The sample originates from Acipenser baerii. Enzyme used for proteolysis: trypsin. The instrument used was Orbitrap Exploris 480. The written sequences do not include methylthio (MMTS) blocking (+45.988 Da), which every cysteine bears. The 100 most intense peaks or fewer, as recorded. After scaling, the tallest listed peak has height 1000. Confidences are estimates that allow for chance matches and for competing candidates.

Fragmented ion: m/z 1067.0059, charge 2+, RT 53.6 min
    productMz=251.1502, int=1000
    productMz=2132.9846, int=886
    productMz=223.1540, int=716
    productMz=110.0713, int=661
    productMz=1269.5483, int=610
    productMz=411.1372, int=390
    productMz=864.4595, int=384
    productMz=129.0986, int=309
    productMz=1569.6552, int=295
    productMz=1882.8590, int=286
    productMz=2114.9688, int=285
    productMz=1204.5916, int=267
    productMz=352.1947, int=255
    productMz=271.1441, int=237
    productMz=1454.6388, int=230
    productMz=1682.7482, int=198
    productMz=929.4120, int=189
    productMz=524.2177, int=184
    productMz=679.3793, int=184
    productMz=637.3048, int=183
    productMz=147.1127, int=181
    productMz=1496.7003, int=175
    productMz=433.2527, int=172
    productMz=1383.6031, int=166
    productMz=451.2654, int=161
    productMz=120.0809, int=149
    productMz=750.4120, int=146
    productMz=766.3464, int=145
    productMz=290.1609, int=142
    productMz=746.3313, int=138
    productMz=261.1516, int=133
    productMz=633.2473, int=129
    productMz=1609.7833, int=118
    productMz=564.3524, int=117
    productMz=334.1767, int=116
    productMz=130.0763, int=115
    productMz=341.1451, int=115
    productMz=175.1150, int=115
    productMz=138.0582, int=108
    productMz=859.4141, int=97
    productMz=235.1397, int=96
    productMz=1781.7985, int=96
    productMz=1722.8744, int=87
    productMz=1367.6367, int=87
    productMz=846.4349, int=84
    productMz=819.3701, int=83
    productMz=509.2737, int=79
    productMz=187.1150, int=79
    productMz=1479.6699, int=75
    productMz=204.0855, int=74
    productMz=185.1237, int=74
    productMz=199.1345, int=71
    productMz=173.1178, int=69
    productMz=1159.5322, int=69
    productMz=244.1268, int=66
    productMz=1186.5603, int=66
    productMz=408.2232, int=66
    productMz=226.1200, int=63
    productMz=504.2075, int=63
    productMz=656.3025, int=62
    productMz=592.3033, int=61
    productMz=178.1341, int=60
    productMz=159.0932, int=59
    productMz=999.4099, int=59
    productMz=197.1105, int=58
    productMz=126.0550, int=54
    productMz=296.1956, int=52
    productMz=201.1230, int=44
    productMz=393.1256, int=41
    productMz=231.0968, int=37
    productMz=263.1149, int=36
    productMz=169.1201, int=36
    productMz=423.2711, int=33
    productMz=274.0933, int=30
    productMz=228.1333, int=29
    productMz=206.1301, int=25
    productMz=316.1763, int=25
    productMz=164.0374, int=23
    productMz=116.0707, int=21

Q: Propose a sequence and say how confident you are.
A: HLTVLDANPNEYELLCKD
ID confidence: 99%

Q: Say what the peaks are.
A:
411.1372: y3
524.2177: y4
637.3048: y5
766.3464: y6
929.4120: y7
1269.5483: y10
1383.6031: y11
1454.6388: y12
1569.6552: y13
1682.7482: y14
1781.7985: y15
1882.8590: y16
251.1502: b2
352.1947: b3
451.2654: b4
564.3524: b5
679.3793: b6
750.4120: b7
864.4595: b8
1204.5916: b11
1367.6367: b12
1496.7003: b13
1609.7833: b14
1722.8744: b15
244.1268: y2-H2O
393.1256: y3-H2O
433.2527: b4-H2O
846.4349: b8-H2O
1479.6699: b13-NH3
223.1540: a2
423.2711: a4
2132.9846: precursor
201.1230: int TV
341.1451: int PNE
504.2075: int PNEY
633.2473: int PNEYE
746.3313: int PNEYEL
110.0713: imm H

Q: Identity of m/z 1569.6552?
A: m/z 1569.6552 represents y13, namely the last 13 residues (DANPNEYELLCKD), charge 1+.

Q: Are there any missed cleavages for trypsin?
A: 1, C-terminal to K17.

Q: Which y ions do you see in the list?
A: y3, y4, y5, y6, y7, y10, y11, y12, y13, y14, y15 and y16.

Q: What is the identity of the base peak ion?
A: Ion b2 is the peak at m/z 251.1502: the first 2 residues (HL), charge 1+.